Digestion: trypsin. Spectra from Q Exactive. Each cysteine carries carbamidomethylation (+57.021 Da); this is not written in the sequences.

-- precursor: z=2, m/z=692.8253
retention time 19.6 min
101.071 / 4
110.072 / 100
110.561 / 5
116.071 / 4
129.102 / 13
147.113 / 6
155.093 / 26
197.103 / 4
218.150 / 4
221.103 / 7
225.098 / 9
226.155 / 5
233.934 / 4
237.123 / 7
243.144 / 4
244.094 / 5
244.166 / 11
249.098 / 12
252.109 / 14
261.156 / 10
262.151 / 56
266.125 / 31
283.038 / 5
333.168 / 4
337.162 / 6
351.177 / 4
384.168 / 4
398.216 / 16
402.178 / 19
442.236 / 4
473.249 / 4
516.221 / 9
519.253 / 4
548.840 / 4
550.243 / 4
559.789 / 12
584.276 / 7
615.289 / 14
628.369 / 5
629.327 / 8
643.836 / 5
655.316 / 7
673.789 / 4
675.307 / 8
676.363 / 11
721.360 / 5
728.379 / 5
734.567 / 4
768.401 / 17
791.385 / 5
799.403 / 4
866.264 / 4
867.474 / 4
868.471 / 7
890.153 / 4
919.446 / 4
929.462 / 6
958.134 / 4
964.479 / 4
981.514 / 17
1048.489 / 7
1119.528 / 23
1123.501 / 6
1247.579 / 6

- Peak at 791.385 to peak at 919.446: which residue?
  The match is glutamine (Q): gap 128.061, residue mass 128.059.

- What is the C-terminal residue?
  The residue is arginine (R).

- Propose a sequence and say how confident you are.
  HQAEQDTVVDSR, 0.99

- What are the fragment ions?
  101.071 → immonium Q
110.072 → immonium H
244.094 → internal-QD
249.098 → b2-NH3
262.151 → y2
266.125 → b2
337.162 → b3
615.289 → y11-H2O++
676.363 → y6
791.385 → y7
919.446 → y8
1048.489 → y9
1119.528 → y10
1123.501 → b10
1247.579 → y11
Probably mixed in: TYHNVIAGEHNK/2 at m/z 691.84, with y1 147.113, y2 261.156, y3 398.216, b3 402.178, b4 516.221, y5 584.276, y6 655.316, y7 768.401, y8 867.474, y9 981.514